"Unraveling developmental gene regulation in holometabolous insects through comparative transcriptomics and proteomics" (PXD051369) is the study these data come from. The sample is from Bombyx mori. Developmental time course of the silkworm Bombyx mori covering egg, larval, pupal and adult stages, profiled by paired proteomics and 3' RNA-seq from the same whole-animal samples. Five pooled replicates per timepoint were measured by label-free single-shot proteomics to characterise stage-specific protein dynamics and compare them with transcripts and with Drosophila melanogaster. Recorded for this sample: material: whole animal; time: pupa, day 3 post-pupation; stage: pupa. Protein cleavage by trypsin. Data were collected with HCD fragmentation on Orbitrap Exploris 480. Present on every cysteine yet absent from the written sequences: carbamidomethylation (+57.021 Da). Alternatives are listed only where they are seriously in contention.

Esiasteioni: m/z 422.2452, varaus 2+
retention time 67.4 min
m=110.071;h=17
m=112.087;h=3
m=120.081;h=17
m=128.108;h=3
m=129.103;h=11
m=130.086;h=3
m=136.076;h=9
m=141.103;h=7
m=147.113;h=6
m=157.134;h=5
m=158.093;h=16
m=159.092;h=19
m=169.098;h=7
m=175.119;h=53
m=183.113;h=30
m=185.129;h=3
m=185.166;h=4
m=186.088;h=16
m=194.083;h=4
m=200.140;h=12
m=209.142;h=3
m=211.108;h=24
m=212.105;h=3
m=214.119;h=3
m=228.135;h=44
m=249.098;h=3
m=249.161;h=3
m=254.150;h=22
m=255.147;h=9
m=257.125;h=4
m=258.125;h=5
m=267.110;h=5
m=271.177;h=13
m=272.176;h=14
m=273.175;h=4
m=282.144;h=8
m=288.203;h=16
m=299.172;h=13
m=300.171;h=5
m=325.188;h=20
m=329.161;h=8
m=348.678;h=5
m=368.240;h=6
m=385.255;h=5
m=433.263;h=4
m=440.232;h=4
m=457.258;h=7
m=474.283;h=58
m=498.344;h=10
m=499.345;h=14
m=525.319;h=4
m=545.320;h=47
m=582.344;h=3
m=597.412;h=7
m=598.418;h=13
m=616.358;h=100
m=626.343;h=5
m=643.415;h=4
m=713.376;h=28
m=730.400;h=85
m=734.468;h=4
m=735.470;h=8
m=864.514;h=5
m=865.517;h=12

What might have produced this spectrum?
1. LNAAWLR (0.99)

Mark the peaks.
[(175.12, "y1"), (288.20, "y2"), (474.28, "y3"), (545.32, "y4"), (616.36, "y5"), (730.40, "y6"), (228.14, "b2"), (299.17, "b3"), (158.09, "y1-NH3"), (457.26, "y3-NH3"), (300.17, "y5-NH3^2"), (713.38, "y6-NH3"), (211.11, "b2-NH3"), (282.14, "b3-NH3"), (200.14, "a2"), (271.18, "a3"), (186.09, "int(NA)"), (257.13, "int(NAA)"), (258.13, "int(AW)"), (329.16, "int(AAW)"), (112.09, "imm. R-NH3"), (159.09, "imm. W")]

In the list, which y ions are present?
y1, y2, y3, y4, y5 and y6.

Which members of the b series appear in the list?
b2 and b3.